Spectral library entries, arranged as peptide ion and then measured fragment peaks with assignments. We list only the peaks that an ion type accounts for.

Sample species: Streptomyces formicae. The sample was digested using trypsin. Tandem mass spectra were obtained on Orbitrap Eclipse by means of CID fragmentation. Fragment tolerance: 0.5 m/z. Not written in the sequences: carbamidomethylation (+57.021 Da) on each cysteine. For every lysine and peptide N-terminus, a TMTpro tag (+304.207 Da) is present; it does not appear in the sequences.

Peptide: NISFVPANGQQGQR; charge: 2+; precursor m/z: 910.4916
419.2 16 b(1)
504.4 5 a(2)
532.3 12 b(2)
619.3 8 b(3)
673.3 4 y(6)
738.5 5 a(4)
748.4 7 b(4)-H2O
766.5 21 b(4)
767.4 3 b(4) M+1
787.4 3 y(7)
837.6 7 a(5)
865.5 77 b(5)
866.6 9 b(5) M+1
901.4 13 precursor-H2O++
955.5 100 y(9)
1033.7 6 b(7)
1037.5 3 y(10)-NH3
1054.5 17 y(10)
1055.6 3 y(10) M+1
1147.6 3 b(8)
1201.6 11 y(11)
1271.6 3 y(12)-NH3
1288.6 43 y(12)
1289.6 6 y(12) M+1
1332.7 3 b(10)
1401.8 13 y(13)
1402.7 4 y(13) M+1
1645.9 5 b(13)
Posterior probability: 0.99

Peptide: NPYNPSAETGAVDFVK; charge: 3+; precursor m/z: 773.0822
419.2 8 b(1)
451.3 91 y(1)
452.3 16 y(1) M+1
550.4 35 y(2)
551.3 14 y(2) M+1
589.3 4 b(8)++
659.2 10 b(10)-H2O++
679.4 3 b(3)
680.4 3 y(3)-NH3
697.4 15 y(3)
698.4 8 y(3) M+1
703.8 26 b(11)++
753.8 42 b(12)++
793.5 17 b(4)
810.9 10 b(13)++
812.4 34 y(4)
813.4 16 y(4) M+1
884.9 33 b(14)++
911.5 14 y(5)
912.4 4 y(5) M+1
934.4 100 b(15)++
1177.5 6 b(8)
Posterior probability: 0.99

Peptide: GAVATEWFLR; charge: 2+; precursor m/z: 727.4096
362.3 7 b(1)
433.3 15 b(2)
532.4 19 b(3)
603.4 21 b(4)
621.3 83 y(4)
622.2 7 y(4) M+1
704.4 10 b(5)
718.4 29 precursor-H2O++
750.4 6 y(5)
833.5 100 b(6)
851.4 9 y(6)
922.4 28 y(7)
923.5 6 y(7) M+1
1019.6 22 b(7)
1021.5 17 y(8)
1092.7 16 y(9)
1149.6 8 b(8)-NH3
1166.6 23 b(8)
1279.7 25 b(9)
1280.8 7 b(9) M+1
Posterior probability: 0.99